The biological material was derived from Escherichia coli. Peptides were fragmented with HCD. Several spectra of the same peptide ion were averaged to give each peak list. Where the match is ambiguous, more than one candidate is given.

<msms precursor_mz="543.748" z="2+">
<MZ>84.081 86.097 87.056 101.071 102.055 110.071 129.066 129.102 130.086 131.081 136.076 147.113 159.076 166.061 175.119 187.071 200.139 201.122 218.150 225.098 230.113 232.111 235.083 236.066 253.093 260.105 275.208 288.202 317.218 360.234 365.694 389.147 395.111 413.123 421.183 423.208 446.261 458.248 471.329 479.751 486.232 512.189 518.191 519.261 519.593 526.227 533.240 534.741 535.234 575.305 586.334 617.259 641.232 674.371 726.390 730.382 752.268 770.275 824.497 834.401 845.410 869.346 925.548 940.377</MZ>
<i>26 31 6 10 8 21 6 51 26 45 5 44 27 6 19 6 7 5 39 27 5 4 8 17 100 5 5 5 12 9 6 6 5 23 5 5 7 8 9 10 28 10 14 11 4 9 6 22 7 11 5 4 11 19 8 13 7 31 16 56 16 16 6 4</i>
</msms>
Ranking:
- DHC[+57.0215]VEEVAK [99%]
Modifications: carbamidomethylation on C3
Calculated monoisotopic mass: 1085.4812 Da
Bonds covered: 8 of 8
Protein's organism: Escherichia coli
What each peak is:
84.081	immonium K-NH3
102.055	immonium E
110.071	immonium H
129.102	y1-H2O
130.086	y1-NH3
147.113	y1
200.139	y2-H2O
201.122	y2-NH3
218.150	y2
225.098	a2
232.111	int. C[+57.0215]V-CO
235.083	b2-H2O
253.093	b2
260.105	int. C[+57.0215]V
317.218	y3
389.147	int. C[+57.0215]VE
395.111	b3-H2O
413.123	b3
446.261	y4
486.232	y8++
512.189	b4
518.191	int. C[+57.0215]VEE
534.741	prec-H2O++
535.234	prec-NH3++
575.305	y5
641.232	b5
674.371	y6
752.268	b6-H2O
770.275	b6
834.401	y7
869.346	b7
940.377	b8